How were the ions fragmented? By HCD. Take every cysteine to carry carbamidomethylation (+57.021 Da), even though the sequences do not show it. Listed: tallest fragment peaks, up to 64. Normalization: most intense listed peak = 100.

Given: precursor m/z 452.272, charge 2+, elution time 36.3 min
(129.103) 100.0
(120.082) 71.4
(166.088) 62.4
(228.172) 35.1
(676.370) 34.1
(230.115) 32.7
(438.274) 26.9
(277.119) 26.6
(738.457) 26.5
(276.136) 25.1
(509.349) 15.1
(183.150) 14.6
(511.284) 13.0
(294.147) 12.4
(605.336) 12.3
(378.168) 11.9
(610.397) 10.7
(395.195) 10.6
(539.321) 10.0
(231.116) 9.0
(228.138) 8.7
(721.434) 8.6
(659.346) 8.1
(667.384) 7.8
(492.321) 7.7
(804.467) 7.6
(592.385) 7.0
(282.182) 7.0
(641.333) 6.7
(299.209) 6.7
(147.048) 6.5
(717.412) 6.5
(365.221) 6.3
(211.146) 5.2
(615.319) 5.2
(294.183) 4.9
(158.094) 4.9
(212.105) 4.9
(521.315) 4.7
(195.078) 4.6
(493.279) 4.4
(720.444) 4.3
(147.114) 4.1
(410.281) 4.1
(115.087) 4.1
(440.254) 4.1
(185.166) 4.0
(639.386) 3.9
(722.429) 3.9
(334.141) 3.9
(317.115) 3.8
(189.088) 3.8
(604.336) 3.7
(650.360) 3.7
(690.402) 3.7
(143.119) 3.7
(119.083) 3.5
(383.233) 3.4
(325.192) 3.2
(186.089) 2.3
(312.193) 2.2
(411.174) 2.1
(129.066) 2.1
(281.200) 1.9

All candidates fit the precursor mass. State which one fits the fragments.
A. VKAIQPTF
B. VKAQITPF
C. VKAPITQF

Option C, VKAPITQF. Ion types: b and y; matched: 7 for A, 7 for B and 11 for C.

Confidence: very high, 99%
Peaks accounted for: F immonium at 120.082; y1 at 166.088; b2-NH3 at 211.146; internal-TQ-H2O at 212.105; b2 at 228.172; internal-TQ at 230.115; y2-H2O at 276.136; y2-NH3 at 277.119; b3-H2O at 281.200; b3-NH3 at 282.182; y2 at 294.147; internal-PIT-H2O at 294.183; b3 at 299.209; internal-PIT at 312.193; y3-NH3 at 378.168; internal-APIT at 383.233; y3 at 395.195; internal-KAPI at 410.281; internal-PITQ at 440.254; b5-NH3 at 492.321; b5 at 509.349; b6-H2O at 592.385; y5 at 605.336; b6 at 610.397; y6-NH3 at 659.346; y6 at 676.370; b7-H2O at 720.444; b7-NH3 at 721.434; b7 at 738.457; y7 at 804.467